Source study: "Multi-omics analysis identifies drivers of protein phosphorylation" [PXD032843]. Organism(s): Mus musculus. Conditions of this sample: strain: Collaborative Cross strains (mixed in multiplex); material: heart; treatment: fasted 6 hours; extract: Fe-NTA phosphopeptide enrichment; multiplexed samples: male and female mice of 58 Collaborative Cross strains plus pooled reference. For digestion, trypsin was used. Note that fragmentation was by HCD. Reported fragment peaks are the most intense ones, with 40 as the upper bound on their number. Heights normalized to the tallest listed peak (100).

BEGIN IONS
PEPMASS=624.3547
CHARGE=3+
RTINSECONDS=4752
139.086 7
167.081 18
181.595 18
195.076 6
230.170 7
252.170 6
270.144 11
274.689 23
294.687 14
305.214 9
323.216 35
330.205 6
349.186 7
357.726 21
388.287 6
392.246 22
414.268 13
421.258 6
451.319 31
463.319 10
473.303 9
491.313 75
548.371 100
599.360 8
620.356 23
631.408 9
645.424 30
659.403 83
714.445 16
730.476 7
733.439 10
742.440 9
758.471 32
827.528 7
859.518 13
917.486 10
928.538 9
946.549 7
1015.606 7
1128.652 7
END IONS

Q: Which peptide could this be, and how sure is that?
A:
- [TMTpro]-SVPAVTSLS[Phospho]PPK[TMTpro] [0.99]

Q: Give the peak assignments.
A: 548.371 = y2; 659.403 = b4; 491.313 = b2; 323.216 = y3(2+); 758.471 = b5; 451.319 = y1; 645.424 = y3; 274.689 = y2(2+); 392.246 = b1; 357.726 = y4-H3PO4(2+); 714.445 = y4-H3PO4; 859.518 = b6; 414.268 = y5-H3PO4(2+); 463.319 = a2; 928.538 = b7-H2O; 473.303 = b2-H2O; 631.408 = a4; 305.214 = whole tag; 827.528 = y5-H3PO4; 1015.606 = y7-H3PO4; 946.549 = b7; 1128.652 = b9-H3PO4; 730.476 = a5

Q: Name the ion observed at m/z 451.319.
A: m/z 451.319 = y1; the last residue (K), charge 1+.

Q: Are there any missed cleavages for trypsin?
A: None present.

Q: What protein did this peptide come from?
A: Nascent polypeptide-associated complex subunit alpha, muscle-specific form (Naca, P70670), residues 843 to 854.

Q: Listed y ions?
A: y1, y2 and y3.